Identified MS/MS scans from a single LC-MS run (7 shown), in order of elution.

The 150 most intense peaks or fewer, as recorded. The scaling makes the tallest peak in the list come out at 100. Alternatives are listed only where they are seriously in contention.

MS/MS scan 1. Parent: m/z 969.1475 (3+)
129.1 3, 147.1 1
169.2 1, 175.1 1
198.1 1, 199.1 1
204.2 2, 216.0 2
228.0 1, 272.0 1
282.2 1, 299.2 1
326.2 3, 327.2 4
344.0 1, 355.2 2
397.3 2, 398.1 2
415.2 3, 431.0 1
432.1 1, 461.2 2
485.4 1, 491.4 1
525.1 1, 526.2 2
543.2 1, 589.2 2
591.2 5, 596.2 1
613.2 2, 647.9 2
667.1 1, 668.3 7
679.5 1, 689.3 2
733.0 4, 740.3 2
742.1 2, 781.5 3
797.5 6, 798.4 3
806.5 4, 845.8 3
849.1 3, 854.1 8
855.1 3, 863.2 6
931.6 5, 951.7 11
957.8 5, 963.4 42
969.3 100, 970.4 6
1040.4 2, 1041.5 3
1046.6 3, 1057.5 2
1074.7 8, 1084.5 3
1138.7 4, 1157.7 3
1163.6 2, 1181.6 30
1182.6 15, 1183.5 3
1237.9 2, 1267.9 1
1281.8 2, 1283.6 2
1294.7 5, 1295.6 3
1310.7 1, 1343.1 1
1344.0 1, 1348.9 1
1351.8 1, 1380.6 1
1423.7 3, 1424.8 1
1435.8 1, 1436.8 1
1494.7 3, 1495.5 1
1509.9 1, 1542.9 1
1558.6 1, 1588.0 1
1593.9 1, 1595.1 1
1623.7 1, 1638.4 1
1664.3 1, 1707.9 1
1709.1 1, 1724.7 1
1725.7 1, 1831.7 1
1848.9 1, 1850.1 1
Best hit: QSQAQSKPTTPEKAELPN(+0.98)GDHAQSGLGK (95%)
Molecular formula: C121H197N37O46
Observed mass: 2904.421 Da
Fragment matches: precursor-H2O+++ = 963.4, y12 = 1181.6, y12 13C = 1182.6, b16-H2O++ = 854.1, y21++ = 1074.7, b16++ = 863.2, y8 = 797.5, y12++ = 591.2, y13 = 1294.7, b15++ = 806.5, b3-NH3 = 327.2, b14-H2O++ = 733.0, y22++ = 1138.7, b4 = 415.2, y14 = 1423.7, y1-H2O = 129.1, y13 13C = 1295.6, y11 = 1084.5, b3-H2O = 326.2, y8 13C = 798.4, y15 = 1494.7, b6-NH3 = 613.2, y25++ = 1281.8, y13++ = 647.9, b4-NH3 = 398.1, b10-NH3 = 1040.4, b7-H2O = 740.3, b10 = 1057.5, b14++ = 742.1, y2 = 204.2, b2 = 216.0, b5-NH3 = 526.2, b12 = 1283.6, y12-H2O = 1163.6, y5 = 461.2, y6 = 589.2, b4-H2O = 397.3, y15 13C = 1495.5, b3 = 344.0, y1 = 147.1, b26++ = 1351.8, y10++ = 485.4, y3-H2O = 299.2, b2-H2O = 198.1, y14 13C = 1424.8, y18 = 1848.9

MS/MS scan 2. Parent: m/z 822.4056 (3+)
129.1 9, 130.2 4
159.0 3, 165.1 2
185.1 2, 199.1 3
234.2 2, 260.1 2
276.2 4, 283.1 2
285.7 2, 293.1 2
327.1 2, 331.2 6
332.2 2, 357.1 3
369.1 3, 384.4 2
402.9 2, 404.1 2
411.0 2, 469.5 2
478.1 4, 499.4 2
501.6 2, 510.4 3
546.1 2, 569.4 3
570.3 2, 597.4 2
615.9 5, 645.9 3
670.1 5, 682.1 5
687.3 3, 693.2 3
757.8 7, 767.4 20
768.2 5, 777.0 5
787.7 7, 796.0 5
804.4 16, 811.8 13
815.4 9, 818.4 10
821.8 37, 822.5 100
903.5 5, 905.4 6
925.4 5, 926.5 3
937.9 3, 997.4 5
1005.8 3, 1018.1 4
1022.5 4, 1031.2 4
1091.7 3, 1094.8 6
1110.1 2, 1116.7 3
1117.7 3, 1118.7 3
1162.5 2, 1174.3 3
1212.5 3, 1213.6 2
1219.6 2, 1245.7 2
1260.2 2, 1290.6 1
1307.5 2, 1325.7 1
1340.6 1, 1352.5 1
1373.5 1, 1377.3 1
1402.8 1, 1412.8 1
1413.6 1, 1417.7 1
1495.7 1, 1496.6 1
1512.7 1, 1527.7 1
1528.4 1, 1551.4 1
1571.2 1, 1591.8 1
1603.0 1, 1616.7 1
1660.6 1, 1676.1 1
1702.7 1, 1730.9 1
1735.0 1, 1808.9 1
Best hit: M(+15.99)QQQEQKEQAQWTPTKFPSK as its M+1 isotope (99%)
Molecular formula: C107H166N30O35S
Observed mass: 2464.195 Da (M+1 peak)
Fragment matches: y7 = 804.4, y1-H2O = 129.1, y3 = 331.2, y8 = 905.4, b2 = 276.2, y17++ = 1031.2, y4 = 478.1, b11++ = 687.3, y9 = 1091.7, y11++ = 645.9, b9 = 1174.3, imm W = 159.0, b3 = 404.1, y10 = 1219.6, b10 = 1245.7, y2 = 234.2, y7++ = 402.9, y11 = 1290.6, b11 = 1373.5, b13 = 1660.6

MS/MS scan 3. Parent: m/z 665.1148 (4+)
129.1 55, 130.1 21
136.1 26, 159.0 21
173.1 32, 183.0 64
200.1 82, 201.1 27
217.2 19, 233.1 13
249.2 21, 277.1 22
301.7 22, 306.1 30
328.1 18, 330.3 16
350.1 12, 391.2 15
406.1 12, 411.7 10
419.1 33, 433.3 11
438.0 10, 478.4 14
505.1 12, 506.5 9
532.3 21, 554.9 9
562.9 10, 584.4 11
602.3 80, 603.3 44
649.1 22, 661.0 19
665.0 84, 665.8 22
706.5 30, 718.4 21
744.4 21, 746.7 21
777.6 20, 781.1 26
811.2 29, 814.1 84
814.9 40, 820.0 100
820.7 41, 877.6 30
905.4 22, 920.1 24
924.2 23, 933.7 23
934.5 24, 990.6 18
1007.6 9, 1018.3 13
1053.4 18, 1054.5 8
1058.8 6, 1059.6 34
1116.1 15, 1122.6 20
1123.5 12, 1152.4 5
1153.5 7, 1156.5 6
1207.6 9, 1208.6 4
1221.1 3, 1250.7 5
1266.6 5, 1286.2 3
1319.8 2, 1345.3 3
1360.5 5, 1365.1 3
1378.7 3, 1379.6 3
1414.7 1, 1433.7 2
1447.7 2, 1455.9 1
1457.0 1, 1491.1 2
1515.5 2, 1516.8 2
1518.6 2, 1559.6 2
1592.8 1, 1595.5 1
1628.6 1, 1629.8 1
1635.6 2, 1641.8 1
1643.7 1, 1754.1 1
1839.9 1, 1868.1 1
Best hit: AQQVIHIIDFGLAKEYIDPETKK as its M+1 isotope (99%)
Molecular formula: C122H194N30O36
Observed mass: 2656.430 Da (M+1 peak)
Fragment matches: y14++ or y21+++ = 820.0, b2 = 200.1, y5 = 602.3, b2-NH3 = 183.0, y1-H2O = 129.1, y18+++ = 706.5, y15++ = 877.6, y14-H2O++ = 811.2, imm Y = 136.1, b16-NH3++ or b16-H2O++ = 905.4, y5++ = 301.7, y13++ = 746.7, y19+++ = 744.4, y9 = 1122.6, b3 = 328.1, y17++ or a9 = 990.6, y19++ = 1116.1, y4 = 505.1, y9 13C = 1123.5, y5-H2O = 584.4, y10 = 1250.7, b14-H2O = 1516.8

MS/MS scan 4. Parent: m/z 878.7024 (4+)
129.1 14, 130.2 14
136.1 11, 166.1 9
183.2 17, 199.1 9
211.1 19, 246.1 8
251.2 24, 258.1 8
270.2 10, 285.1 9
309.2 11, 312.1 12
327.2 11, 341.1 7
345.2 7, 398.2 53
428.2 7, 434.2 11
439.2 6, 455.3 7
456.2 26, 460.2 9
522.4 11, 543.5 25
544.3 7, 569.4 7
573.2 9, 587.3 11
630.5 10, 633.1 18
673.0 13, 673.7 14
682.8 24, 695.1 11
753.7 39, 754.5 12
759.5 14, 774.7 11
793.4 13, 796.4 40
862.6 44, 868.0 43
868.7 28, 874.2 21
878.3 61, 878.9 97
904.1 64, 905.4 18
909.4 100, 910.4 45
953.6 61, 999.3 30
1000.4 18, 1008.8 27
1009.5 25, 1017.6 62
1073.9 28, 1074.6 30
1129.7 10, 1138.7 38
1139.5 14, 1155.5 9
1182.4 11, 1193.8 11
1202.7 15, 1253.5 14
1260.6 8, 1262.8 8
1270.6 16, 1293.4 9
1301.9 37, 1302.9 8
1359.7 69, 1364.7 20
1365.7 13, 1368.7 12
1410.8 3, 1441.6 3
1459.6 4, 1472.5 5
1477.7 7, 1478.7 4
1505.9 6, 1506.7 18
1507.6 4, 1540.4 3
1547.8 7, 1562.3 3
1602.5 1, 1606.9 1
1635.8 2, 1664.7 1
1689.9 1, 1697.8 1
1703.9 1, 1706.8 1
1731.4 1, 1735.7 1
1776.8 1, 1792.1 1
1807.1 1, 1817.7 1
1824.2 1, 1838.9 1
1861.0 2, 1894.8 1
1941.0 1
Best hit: KFVEEYIPTQEIQVTSIHWNYKTTDDVVK as its M+1 isotope (99%)
Molecular formula: C161H244N38O50
Observed mass: 3510.780 Da (M+1 peak)
Fragment matches: b7 = 909.4, y15++ = 904.1, y17++ = 1017.6, y16++ = 953.6, b7 13C = 910.4, y22+++ = 868.0, b6 = 796.4, y12++ or y19-H2O+++ = 753.7, y19++ = 1138.7, y22++ = 1301.9, y17-H2O++ = 1008.8, b11++ = 682.8, precursor-H2O++++ = 874.2, b11 = 1364.7, y8 = 905.4, b5 = 633.1, y20++ = 1202.7, y21++ = 1253.5, y1-H2O = 129.1, y7-H2O or y19+++ = 759.5, b11 13C = 1365.7, y11 = 1368.7, y3-H2O = 327.2, y20-H2O++ = 1193.8, imm Y = 136.1, y10 = 1182.4, y19-H2O++ = 1129.7, y4 = 460.2, b2-H2O = 258.1, y2 = 246.1, y14+++ = 569.4, y3 = 345.2, b7++ = 455.3, b12 = 1477.7, y12 = 1505.9, b12 13C = 1478.7

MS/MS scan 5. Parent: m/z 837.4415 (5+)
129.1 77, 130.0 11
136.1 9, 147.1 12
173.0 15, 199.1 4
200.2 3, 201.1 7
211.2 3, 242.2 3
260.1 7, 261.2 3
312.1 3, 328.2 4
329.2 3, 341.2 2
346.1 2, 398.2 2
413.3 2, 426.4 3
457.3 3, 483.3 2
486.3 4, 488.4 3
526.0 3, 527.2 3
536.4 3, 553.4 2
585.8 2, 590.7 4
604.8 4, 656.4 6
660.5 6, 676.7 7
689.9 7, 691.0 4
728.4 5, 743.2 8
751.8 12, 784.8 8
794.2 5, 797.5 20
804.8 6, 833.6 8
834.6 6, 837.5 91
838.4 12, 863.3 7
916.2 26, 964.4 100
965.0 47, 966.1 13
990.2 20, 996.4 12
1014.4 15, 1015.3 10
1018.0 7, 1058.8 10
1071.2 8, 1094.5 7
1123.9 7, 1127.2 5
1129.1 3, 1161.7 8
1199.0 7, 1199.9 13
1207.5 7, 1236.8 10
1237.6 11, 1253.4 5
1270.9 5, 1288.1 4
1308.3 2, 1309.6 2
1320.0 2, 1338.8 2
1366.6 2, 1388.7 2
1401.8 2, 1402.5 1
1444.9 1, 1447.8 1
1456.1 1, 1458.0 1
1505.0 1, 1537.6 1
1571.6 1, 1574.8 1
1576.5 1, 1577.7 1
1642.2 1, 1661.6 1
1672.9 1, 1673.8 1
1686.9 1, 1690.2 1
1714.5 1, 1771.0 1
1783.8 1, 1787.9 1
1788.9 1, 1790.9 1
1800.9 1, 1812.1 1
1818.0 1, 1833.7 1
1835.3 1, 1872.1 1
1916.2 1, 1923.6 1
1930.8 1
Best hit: SLKPDDLGSLRLNVVYTEDHVFSSEYYSPLRDLLLK as its M+1 isotope (98%)
Molecular formula: C190H297N47O59
Observed mass: 4182.171 Da (M+1 peak)
Fragment matches: y1-H2O = 129.1, y15++ = 916.2, a2 = 173.0, y10-H2O = 1199.9, b20+++ = 751.8, y1 = 147.1, b19++ = 1058.8, imm Y = 136.1, y2 = 260.1, b2 = 201.1, b6 = 656.4, b20++ = 1127.2, y21++ = 1288.1, y4 = 486.3, y2-H2O = 242.2, b4 = 426.4, b9++ = 457.3, b3-NH3 = 312.1, b25++ = 1401.8

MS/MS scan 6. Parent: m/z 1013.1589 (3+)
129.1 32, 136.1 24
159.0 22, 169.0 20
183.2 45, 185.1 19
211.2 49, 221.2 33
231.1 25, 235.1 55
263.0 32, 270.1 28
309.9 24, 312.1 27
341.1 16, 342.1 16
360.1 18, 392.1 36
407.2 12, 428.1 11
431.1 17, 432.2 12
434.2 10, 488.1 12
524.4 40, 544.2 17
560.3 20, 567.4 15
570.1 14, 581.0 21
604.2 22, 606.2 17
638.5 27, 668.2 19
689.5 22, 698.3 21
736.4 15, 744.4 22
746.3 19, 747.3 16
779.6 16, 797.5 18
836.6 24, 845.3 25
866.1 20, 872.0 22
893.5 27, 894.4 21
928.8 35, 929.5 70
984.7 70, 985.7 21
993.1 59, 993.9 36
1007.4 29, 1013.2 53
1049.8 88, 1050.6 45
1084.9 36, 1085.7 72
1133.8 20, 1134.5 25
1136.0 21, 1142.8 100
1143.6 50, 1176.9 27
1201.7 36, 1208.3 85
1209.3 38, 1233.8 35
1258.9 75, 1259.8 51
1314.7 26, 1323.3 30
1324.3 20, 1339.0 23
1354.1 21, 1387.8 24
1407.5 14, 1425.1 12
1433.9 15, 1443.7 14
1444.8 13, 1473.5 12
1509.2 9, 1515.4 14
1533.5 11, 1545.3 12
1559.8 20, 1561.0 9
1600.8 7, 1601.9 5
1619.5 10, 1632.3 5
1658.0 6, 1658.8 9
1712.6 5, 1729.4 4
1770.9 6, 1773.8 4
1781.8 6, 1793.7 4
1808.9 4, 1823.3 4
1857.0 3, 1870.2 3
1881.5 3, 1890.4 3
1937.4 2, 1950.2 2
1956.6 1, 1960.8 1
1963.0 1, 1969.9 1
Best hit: DFEETMDALQADIDQLEAEKAELKQR as its M+1 isotope (99%)
Molecular formula: C128H206N34O49S
Observed mass: 3036.455 Da (M+1 peak)
Fragment matches: y20++ = 1142.8, y18++ = 1049.8, y21++ = 1208.3, y22++ = 1258.9, y17++ = 993.1, a2 = 235.1, b3 = 392.1, y10 = 1201.7, y19++ = 1084.9, y16++ = 928.8, b2 = 263.0, y23++ = 1323.3, y15++ = 893.5, y11 = 1314.7, y24++ = 1387.8, y6 = 744.4, b5-H2O = 604.2, y3 = 431.1, y4 = 544.2, y13++ = 779.6, y16 = 1857.0

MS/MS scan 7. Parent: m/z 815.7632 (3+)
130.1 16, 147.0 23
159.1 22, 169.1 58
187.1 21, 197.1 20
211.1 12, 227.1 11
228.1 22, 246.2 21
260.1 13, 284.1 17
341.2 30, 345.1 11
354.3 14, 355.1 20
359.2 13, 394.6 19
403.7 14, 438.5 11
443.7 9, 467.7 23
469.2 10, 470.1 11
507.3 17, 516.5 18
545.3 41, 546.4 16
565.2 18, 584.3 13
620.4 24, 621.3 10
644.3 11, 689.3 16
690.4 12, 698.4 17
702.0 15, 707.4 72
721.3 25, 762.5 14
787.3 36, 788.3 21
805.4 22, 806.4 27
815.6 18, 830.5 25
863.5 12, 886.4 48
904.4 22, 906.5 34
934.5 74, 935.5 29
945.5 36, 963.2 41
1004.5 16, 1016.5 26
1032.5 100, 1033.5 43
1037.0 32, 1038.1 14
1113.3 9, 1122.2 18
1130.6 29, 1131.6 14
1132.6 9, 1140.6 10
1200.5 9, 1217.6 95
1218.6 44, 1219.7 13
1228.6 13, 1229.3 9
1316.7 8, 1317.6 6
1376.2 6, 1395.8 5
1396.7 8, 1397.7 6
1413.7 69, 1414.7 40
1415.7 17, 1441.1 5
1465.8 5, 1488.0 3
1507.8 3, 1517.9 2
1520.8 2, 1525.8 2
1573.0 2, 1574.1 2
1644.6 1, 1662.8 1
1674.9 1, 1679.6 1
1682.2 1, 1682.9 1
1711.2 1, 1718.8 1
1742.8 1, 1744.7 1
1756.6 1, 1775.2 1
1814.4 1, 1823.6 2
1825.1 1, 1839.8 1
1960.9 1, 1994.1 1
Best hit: ARLPS(+79.97)LSVQPVSNADWVWLVK (90%) or ARLPSLS(+79.97)VQPVSNADWVWLVK (5%)
Molecular formula: C110H174N29O32P
Observed mass: 2444.268 Da
Fragment matches under the best match: b9 = 1032.5, y10 = 1217.6, b9-H3PO4 = 934.5, y12++ or b7-H3PO4 = 707.4, y12 = 1413.7, b8-H2O = 886.4, y10 13C = 1218.6, b9 13C = 1033.5, y4 = 545.3, y12 13C = 1414.7, y7 = 945.5, b7-H2O = 787.3, b3 = 341.2, b9-H3PO4 13C = 935.5, y9 = 1130.6, b8-H3PO4 = 806.4, y8 = 1016.5, y6 = 830.5, b6-H3PO4 = 620.4, y1 = 147.0, b9-H3PO4++ = 467.7, b7 = 805.4, imm W = 159.1, b8 = 904.4, b2 = 228.1, y2 = 246.2, b10-H3PO4++ or b9++ = 516.5, b10++ = 565.2, b5-H3PO4 = 507.3, y12-H2O++ = 698.4, y1-NH3 = 130.1, y4 13C = 546.4, y17++ or a9 = 1004.5, b14-H3PO4++ = 702.0, y13-H2O++ = 762.5, y9 13C = 1131.6, b7-H3PO4++ = 354.3, y3 = 359.2, b11 = 1228.6, b2-NH3 = 211.1, y5 = 644.3, b6-H3PO4 13C = 621.3, y10-NH3 = 1200.5, y12-NH3 = 1396.7, y11 = 1316.7, y11 13C = 1317.6, y12-NH3 13C = 1397.7, y12-H2O = 1395.8, b15-H3PO4 = 1517.9

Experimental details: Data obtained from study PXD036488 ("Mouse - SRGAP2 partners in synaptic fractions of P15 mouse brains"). Taxon: Mus musculus. Sample conditions: strain: Swiss; material: brain synaptic membrane fraction; time: postnatal day 15; extract: co-immunoprecipitation, on-bead tryptic digest. The sample was digested using trypsin. MS instrument: Orbitrap Fusion | fragmentation: HCD. Fragment masses are of low resolution, good to about 0.5 m/z.